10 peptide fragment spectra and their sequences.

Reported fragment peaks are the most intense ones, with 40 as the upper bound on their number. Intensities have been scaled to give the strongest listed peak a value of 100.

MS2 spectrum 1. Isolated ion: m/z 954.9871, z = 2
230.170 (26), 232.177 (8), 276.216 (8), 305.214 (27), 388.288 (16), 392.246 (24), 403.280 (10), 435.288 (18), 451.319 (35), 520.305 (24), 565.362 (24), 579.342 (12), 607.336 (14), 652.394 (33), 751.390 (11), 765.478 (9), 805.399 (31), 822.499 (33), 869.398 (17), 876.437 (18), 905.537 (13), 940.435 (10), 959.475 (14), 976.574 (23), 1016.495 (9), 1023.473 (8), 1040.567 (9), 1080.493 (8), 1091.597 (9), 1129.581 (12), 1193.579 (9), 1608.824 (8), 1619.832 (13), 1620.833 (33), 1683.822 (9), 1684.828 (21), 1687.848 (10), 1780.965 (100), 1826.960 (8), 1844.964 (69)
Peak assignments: 451.32 -> y1+ | 652.39 -> y3+ | 822.50 -> y5+ | 805.40 -> b5-CH4SO+ | 305.21 -> tag ion | 392.25 -> b1+ | 565.36 -> y2+ | 520.31 -> b2+ | 976.57 -> y7-CH4SO+ | 876.44 -> b6-CH4SO+ | 869.40 -> b5+ | 607.34 -> b3+ | 905.54 -> y6-CH4SO+ | 579.34 -> a3+ | 940.44 -> b6+ | 1091.60 -> y8-CH4SO+ | 1040.57 -> y7+ | 1193.58 -> b9-CH4SO+ | 765.48 -> y4+ | 1080.49 -> b8-CH4SO+ | 1023.47 -> b7-CH4SO+
Match: [+304.2071]-SQSM[+15.9949]DAM[+15.9949]GLSNK[+304.2071]
Confidence in the match: very strong, 99%
Could also be: none close
Theoretical neutral mass: 1907.9578 Da
Mass error: +1.0 ppm

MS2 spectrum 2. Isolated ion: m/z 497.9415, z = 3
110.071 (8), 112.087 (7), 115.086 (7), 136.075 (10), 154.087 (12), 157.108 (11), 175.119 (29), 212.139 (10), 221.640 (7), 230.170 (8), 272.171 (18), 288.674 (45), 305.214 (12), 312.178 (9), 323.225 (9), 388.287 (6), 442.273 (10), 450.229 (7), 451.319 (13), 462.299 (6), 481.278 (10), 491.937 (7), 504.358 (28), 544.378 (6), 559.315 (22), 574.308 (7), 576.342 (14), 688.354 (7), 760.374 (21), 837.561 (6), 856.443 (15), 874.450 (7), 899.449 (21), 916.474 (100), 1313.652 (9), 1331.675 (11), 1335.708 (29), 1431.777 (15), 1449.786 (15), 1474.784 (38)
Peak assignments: 916.47 -> y7+ | 288.67 -> b2++ | 175.12 -> y1+ | 559.32 -> b2-NH3+ | 899.45 -> y7-NH3+ | 272.17 -> y2+ | 576.34 -> b2+ | 305.21 -> tag ion | 157.11 -> y1-H2O+ | 136.08 -> immonium Y | 491.94 -> precursor-H2O+++ | 688.35 -> y5-NH3+ | 574.31 -> y4-NH3+ | 112.09 -> immonium R-NH3 | 450.23 -> y7-NH3++
Match: [+304.2071]-RDPNNYRPR
Confidence in the match: strong, 90%
Could also be: none close
Theoretical neutral mass: 1490.8027 Da
Mass error: -0.0 ppm

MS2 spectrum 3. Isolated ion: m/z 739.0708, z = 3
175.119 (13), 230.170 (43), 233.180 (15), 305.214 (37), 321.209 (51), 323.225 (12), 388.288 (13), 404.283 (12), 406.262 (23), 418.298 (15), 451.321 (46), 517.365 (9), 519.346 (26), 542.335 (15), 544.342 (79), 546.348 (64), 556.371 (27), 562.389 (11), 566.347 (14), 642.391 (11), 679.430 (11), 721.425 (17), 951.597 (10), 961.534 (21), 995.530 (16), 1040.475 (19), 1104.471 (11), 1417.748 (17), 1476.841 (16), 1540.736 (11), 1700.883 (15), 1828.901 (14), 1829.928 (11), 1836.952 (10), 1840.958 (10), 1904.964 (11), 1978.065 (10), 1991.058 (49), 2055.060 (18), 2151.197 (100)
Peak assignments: 451.32 -> y1+ | 305.21 -> tag ion | 556.37 -> y4++ | 519.35 -> b2+ | 406.26 -> b1+ | 1040.48 -> b7-CH4SO+ | 1700.88 -> b10-CH4SO+ | 566.35 -> y2+ | 679.43 -> y3+ | 1104.47 -> b7+
Match: [+304.2071]-TIC[+45.9877]SSM[+15.9949]DK[+304.2071]LDK[+304.2071]
Confidence in the match: strong, 90%
Could also be: none close

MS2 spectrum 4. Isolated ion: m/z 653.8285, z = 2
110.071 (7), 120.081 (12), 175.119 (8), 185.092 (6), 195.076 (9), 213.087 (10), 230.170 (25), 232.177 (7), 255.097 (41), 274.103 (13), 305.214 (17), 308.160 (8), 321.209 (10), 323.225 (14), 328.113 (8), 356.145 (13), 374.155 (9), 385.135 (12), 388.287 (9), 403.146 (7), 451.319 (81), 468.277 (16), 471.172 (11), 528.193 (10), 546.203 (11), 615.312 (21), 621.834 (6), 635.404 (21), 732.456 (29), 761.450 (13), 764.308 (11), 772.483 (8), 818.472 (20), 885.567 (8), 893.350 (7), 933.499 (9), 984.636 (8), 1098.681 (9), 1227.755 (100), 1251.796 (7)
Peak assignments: 451.32 -> y1+ | 255.10 -> b2-H2O+ | 818.47 -> y4+ | 305.21 -> tag ion | 356.15 -> b3-H2O+ | 274.10 -> internal-TDG | 761.45 -> y3+ | 120.08 -> immonium F | 546.20 -> b5+ | 471.17 -> b4-H2O+ | 528.19 -> b5-H2O+ | 374.16 -> b3+ | 933.50 -> y5+ | 403.15 -> internal-ETDG
Match: [+42.0106]-TETDGFYK[+304.2071]
Confidence in the match: very strong, 99%
Could also be: none close
Theoretical neutral mass: 1305.6413 Da
Mass error: +0.8 ppm

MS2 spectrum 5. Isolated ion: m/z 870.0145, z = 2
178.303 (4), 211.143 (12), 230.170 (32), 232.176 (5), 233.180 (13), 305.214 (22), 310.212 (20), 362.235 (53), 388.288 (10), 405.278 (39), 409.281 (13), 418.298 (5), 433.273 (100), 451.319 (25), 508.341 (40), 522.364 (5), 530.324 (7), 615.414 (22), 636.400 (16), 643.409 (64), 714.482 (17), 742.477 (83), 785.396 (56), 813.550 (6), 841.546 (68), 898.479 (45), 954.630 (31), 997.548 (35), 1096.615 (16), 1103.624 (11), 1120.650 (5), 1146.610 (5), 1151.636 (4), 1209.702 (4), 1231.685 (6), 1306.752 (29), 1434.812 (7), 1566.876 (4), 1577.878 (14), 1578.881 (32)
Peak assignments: 433.27 -> b2+ | 742.48 -> b5+ | 841.55 -> b6+ | 643.41 -> b4+ | 785.40 -> y4+ | 362.24 -> b1+ | 898.48 -> y5+ | 508.34 -> y2+ | 405.28 -> a2+ | 997.55 -> y6+ | 954.63 -> b7+ | 1306.75 -> y9+ | 451.32 -> y1+ | 305.21 -> tag ion | 615.41 -> a4+ | 310.21 -> internal-PLV | 714.48 -> a5+ | 636.40 -> y3+ | 1096.62 -> y7+ | 409.28 -> internal-PLVV | 211.14 -> internal-PL | 1103.62 -> b8+ | 530.32 -> b3+ | 1231.69 -> b9+ | 813.55 -> a6+ | 522.36 -> internal-PLVVI | 1209.70 -> y8+
Match: [+304.2071]-GAPLVVIC[+45.9877]QGK[+304.2071]
Confidence in the match: strong, 90%
Could also be: none close

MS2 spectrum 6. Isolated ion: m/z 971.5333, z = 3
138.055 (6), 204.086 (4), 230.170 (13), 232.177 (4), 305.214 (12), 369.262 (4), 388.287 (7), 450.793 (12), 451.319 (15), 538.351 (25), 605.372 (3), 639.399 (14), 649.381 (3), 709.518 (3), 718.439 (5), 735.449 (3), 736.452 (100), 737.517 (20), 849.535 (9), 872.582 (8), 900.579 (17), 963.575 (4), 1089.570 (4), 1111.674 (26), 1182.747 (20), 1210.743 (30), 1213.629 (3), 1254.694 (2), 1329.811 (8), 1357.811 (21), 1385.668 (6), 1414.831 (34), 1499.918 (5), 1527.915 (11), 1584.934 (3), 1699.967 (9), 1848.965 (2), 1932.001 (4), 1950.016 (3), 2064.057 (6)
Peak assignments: 736.45 -> y4+ | 1414.83 -> b7+ | 1210.74 -> b5+ | 1111.67 -> b4+ | 538.35 -> y2+ | 1357.81 -> b6+ | 1182.75 -> a5+ | 737.52 -> b1+ | 900.58 -> b2+ | 451.32 -> y1+ | 639.40 -> y3+ | 450.79 -> b2++ | 305.21 -> tag ion | 1527.92 -> b8+ | 849.54 -> y5+ | 1699.97 -> b10+ | 872.58 -> a2+ | 1329.81 -> a6+ | 2064.06 -> b13+ | 1385.67 -> y10+ | 1499.92 -> a8+ | 718.44 -> y4-H2O+ | 963.58 -> y6+ | 1932.00 -> b12-H2O+ | 369.26 -> b1++ | 1950.02 -> b12+ | 1213.63 -> y8+ | 709.52 -> a1+ | 1584.93 -> b9+ | 1848.97 -> b11+
Match: [+304.2071]-K[+304.2071]YPNVFGIGDC[+45.9877]TNLPTSK[+304.2071]
Confidence in the match: strong, 90%
Could also be: none close

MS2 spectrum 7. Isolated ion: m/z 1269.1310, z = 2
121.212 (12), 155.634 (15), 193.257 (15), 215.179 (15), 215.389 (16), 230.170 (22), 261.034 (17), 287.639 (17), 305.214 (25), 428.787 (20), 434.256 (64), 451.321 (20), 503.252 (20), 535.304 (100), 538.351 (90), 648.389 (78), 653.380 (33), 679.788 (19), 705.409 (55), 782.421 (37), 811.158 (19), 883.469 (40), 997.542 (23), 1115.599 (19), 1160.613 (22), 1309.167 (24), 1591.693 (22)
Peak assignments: 535.30 -> b2+ | 538.35 -> y2+ | 648.39 -> b3+ | 434.26 -> b1+ | 705.41 -> b4+ | 883.47 -> y5+ | 782.42 -> y4+ | 653.38 -> y3+ | 305.21 -> tag ion | 451.32 -> y1+ | 1115.60 -> b8+
Match: [+304.2071]-ETIGPQQGC[+45.9877]GGYLTEDSK[+304.2071]
Confidence in the match: strong, 90%
Could also be: none close

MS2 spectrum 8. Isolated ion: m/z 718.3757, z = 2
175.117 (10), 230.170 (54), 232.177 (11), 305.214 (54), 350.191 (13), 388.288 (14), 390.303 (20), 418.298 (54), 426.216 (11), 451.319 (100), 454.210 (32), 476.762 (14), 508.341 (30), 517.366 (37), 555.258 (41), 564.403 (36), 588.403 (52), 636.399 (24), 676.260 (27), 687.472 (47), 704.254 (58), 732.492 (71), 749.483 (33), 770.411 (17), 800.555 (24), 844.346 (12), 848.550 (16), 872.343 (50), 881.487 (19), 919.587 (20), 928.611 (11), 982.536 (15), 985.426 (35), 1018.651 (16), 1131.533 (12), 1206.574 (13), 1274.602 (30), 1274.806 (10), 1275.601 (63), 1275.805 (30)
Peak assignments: 451.32 -> y1+ | 732.49 -> y4+ | 704.25 -> b3+ | 305.21 -> tag ion | 872.34 -> b5+ | 555.26 -> b2+ | 564.40 -> y2+ | 985.43 -> b6+ | 454.21 -> b1+ | 676.26 -> a3+ | 881.49 -> y5+ | 982.54 -> y6+ | 844.35 -> a5+ | 426.22 -> a1+
Match: [+304.2071]-C[+45.9877]TC[+45.9877]PALK[+304.2071]
Confidence in the match: strong, 90%
Could also be: none close

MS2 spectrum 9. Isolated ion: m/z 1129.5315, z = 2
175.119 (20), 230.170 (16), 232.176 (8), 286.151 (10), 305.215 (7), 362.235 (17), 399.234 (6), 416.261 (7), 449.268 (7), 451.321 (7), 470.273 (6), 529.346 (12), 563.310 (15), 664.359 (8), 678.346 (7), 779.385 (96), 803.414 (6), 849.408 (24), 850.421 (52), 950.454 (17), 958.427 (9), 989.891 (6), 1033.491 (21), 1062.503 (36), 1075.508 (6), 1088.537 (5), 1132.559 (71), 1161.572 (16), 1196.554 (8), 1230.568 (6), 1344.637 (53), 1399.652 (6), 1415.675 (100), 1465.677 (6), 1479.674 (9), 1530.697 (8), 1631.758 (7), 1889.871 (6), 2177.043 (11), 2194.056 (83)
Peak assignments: 1415.68 -> y13-CH4SO+ | 779.39 -> b5+ | 1132.56 -> y10-CH4SO+ | 1344.64 -> y12-CH4SO+ | 850.42 -> b6+ | 1062.50 -> b8+ | 849.41 -> y7+ | 1033.49 -> y9-CH4SO+ | 175.12 -> y1+ | 362.24 -> b1+ | 950.45 -> y8+ | 1161.57 -> b9+ | 563.31 -> b3+ | 529.35 -> y4+ | 286.15 -> y2-NH3+ | 1479.67 -> y13+ | 1530.70 -> y14-CH4SO+ | 1196.55 -> y10+ | 664.36 -> b4+ | 449.27 -> b2+ | 416.26 -> y3+ | 1631.76 -> y15-CH4SO+ | 305.22 -> tag ion | 678.35 -> y5+ | 399.23 -> y3-NH3+
Match: [+304.2071]-GSNTDAPDVM[+15.9949]TGNC[+45.9877]LLQR
Confidence in the match: strong, 90%
Could also be: none close

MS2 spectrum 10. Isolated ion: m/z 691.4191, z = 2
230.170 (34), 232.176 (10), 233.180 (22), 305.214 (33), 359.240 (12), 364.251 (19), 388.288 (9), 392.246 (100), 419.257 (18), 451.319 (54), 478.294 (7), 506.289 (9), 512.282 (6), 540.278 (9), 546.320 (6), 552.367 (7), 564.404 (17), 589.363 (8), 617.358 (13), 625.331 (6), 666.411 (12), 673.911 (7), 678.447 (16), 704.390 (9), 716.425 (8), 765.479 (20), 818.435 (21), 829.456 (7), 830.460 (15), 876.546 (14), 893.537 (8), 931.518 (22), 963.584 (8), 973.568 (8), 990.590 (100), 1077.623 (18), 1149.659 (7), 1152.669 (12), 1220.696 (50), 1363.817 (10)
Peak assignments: 392.25 -> b1+ | 990.59 -> y7+ | 451.32 -> y1+ | 305.21 -> tag ion | 931.52 -> b7+ | 818.44 -> b6+ | 765.48 -> y4+ | 364.25 -> a1+ | 564.40 -> y2+ | 678.45 -> y3+ | 617.36 -> b4+ | 540.28 -> internal-PGASNL | 704.39 -> b5+ | 893.54 -> y6+ | 973.57 -> y7-NH3+ | 589.36 -> a4+ | 546.32 -> b3+
Match: [+304.2071]-SPGASNLK[+304.2071]
Confidence in the match: very strong, 99%
Could also be: none close
Theoretical neutral mass: 1380.8222 Da
Mass error: +1.0 ppm

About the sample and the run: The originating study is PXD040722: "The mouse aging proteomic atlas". This one is from Mus musculus. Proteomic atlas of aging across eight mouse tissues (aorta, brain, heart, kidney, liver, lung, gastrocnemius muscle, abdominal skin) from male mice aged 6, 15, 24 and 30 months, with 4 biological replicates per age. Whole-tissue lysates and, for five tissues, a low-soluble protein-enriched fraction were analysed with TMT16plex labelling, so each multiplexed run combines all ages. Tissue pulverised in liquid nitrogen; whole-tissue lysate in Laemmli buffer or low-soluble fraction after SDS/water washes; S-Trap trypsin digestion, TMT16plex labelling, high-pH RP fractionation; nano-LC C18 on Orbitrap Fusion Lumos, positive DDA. Digestion of the proteins employed trypsin. Spectra were acquired on Orbitrap Fusion Lumos.